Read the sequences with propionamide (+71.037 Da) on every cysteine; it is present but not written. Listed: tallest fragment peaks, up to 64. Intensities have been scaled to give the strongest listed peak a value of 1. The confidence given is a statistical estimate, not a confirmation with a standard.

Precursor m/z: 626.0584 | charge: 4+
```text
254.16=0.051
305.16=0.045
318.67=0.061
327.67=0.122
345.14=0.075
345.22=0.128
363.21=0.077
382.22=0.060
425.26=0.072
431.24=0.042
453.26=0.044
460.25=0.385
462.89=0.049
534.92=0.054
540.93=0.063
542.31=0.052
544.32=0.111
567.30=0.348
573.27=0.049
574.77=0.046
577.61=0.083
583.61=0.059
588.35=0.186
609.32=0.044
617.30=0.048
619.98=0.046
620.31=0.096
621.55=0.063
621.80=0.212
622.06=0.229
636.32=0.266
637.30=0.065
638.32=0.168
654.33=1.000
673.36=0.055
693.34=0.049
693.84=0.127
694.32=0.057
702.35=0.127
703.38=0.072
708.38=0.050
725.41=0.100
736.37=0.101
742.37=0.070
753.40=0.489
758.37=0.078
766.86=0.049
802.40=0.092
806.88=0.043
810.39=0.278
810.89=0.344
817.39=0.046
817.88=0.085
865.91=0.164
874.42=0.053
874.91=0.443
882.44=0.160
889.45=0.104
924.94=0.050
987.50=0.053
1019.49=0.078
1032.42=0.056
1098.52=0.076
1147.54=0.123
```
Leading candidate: RPQANSVESEQKEEWDKDVAR (prob. 99%)
Calculated monoisotopic mass: 2500.1942 Da
Intensity explained: 81%
Bond coverage: 17 of 20
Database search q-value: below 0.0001
Observed mass: 2500.204 Da
Order not shown by the fragments: R1-P2, V19-R21
Peaks accounted for: [(254.16, "b(2)"), (318.67, "b(6)-H2O++"), (327.67, "b(6)++"), (345.14, "internal-SEQ"), (345.22, "y(3)"), (382.22, "b(3)"), (425.26, "a(4)"), (453.26, "b(4)"), (460.25, "y(4)"), (567.30, "b(5)"), (583.61, "y(14)+++"), (588.35, "y(5)"), (621.55, "parent-H2O++++"), (621.80, "parent-NH3++++"), (622.06, "parent-NH3++++ isotope"), (636.32, "b(6)-H2O"), (637.30, "b(6)-NH3"), (638.32, "y(10)++"), (654.33, "b(6)"), (693.34, "y(11)-H2O++"), (693.84, "y(11)-NH3++"), (702.35, "y(11)++"), (703.38, "y(6)"), (725.41, "a(7)"), (736.37, "b(7)-NH3"), (742.37, "b(13)++"), (753.40, "b(7)"), (758.37, "y(12)-NH3++"), (766.86, "y(12)++"), (806.88, "b(14)++"), (810.39, "y(13)++"), (810.89, "y(13)++ isotope"), (865.91, "y(14)-H2O++"), (874.91, "y(14)++"), (882.44, "b(8)"), (889.45, "y(7)"), (1098.52, "b(10)"), (1147.54, "y(9)")]

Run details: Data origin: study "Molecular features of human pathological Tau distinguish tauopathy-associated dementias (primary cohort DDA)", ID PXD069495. Organism of origin: Homo sapiens. Sample conditions: material: cerebral cortex; clinical group: chronic traumatic encephalopathy; extract: sarkosyl-insoluble fraction. Cleavage enzyme: trypsin. Mass spectrometer: timsTOF Pro.